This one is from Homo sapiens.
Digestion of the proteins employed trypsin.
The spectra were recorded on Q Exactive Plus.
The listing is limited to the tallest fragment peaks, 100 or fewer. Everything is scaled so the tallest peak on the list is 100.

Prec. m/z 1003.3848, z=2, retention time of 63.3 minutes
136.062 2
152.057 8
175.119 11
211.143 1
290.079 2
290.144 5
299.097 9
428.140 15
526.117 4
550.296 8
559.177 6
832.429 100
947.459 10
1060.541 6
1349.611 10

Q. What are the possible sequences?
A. S(ph)DNEMC(cam)ELDPGQFIDR
Assignment confidence: high
Alternatives: none

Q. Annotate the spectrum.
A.
y1+: 175.119
y2+: 290.144
y4+: 550.296
y7+: 832.429
y8+: 947.459
y9+: 1060.541
y11+: 1349.611
b4+: 526.117
b3-H3PO4+: 299.097
b4-H3PO4+: 428.140
b5-H3PO4+: 559.177
int C(cam)E: 290.079

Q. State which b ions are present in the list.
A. b4.